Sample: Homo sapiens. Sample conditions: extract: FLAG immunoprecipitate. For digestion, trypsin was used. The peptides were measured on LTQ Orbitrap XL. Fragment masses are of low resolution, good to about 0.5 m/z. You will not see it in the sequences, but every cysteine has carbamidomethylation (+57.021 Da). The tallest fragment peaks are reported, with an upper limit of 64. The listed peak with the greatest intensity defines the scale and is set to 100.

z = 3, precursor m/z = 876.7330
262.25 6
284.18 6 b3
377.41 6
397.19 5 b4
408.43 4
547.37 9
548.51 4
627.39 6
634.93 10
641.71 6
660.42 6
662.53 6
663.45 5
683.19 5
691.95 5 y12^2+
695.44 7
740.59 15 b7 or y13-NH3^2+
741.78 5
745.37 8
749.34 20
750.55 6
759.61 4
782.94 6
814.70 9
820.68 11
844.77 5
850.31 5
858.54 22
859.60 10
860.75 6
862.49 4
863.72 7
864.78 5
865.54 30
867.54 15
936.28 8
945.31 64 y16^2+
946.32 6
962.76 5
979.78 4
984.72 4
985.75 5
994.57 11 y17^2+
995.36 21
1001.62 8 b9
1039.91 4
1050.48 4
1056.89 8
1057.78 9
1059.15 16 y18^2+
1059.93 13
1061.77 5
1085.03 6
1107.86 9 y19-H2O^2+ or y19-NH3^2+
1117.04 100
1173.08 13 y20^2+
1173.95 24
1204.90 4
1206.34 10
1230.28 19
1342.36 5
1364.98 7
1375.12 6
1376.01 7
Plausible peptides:
1. AVLIDEVCTMNDGPHSALYTM(+15.99)M(+15.99)K [60%]
2. AVLIDEVCTM(+15.99)NDGPHSALYTMM(+15.99)K [10%]
3. AVLIDEVCTM(+15.99)NDGPHSALYTM(+15.99)MK [10%]
Too few site-determining ions to place the modification firmly.
Species: Homo sapiens
Precursor neutral mass: 2627.177 Da